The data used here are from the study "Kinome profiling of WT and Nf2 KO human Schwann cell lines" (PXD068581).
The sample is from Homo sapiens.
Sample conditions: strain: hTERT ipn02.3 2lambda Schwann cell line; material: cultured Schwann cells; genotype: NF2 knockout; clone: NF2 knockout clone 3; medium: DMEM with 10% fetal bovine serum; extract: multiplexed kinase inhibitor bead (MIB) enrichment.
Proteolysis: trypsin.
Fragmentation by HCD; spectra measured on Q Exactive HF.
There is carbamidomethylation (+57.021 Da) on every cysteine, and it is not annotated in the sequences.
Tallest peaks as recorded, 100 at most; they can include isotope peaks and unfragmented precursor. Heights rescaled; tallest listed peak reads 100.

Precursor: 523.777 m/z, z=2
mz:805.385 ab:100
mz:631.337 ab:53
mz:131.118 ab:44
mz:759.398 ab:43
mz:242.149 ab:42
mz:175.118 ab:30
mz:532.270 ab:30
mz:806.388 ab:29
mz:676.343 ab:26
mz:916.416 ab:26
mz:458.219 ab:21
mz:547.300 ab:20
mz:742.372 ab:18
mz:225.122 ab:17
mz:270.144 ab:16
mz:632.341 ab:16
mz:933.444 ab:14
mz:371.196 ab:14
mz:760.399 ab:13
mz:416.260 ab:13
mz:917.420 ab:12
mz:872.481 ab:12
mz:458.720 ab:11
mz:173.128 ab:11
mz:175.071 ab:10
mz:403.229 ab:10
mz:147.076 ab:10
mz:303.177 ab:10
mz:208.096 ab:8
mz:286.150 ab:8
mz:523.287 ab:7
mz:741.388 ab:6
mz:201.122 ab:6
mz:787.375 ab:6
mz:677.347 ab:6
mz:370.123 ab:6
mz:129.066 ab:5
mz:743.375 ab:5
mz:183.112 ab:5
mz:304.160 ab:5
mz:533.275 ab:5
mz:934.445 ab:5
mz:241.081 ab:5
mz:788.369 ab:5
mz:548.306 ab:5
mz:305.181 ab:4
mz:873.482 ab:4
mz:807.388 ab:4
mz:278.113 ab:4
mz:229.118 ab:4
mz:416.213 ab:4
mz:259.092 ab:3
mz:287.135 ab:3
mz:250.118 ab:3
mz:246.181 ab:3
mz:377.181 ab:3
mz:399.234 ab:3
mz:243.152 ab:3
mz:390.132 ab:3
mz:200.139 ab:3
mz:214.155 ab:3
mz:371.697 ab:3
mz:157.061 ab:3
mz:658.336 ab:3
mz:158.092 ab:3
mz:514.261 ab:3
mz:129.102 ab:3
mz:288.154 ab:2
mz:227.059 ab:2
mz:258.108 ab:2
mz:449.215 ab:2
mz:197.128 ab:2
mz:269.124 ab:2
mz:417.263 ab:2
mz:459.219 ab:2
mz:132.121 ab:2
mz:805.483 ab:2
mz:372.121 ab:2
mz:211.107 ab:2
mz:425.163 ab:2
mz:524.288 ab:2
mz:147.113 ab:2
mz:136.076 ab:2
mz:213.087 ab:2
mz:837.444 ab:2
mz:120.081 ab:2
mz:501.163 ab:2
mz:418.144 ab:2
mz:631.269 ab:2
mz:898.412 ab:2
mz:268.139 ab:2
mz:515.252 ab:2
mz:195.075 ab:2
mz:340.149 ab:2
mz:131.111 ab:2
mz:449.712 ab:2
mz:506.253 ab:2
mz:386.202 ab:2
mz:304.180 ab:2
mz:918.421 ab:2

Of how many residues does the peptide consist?
The peptide is 9 residues long.

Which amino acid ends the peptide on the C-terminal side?
Arginine (R)

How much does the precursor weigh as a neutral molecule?
(m/z − 1.00728) × 2 = 1045.539 Da.

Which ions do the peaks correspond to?
y1 +R (175.12), y2 +E (304.16), y3 +V (403.23), y4 +E (532.27), y5 +V (631.34), y6 +Q (759.40), y7 +L (872.48), b2 +SS (175.07), b3 +L (288.15), b4 +Q (416.21), y1-NH3 (158.09), y2-H2O (286.15), y2-NH3 (287.14), y3-NH3 (386.20), y4-H2O (514.26), y6-H2O (741.39), y6-NH3 (742.37), y6-H2O^2 (371.20), b2-H2O (157.06), b3-H2O (270.14), a2 (147.08), y6-H2O^2 M+1 (371.70), y4 M+1 (533.28), y5 M+1 (632.34), y6-NH3 M+1 (743.38), y6 M+1 (760.40), y7 M+1 (873.48)

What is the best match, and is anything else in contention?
{"SSLQVEVER": "99%"}

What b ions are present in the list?
b2, b3 and b4.

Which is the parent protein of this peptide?
Serine/threonine-protein kinase Nek9 (NEK9, Q8TD19), residues 893 to 901.

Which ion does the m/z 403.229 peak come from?
m/z 403.229, ion y3, the last 3 residues (VER), charge 1+.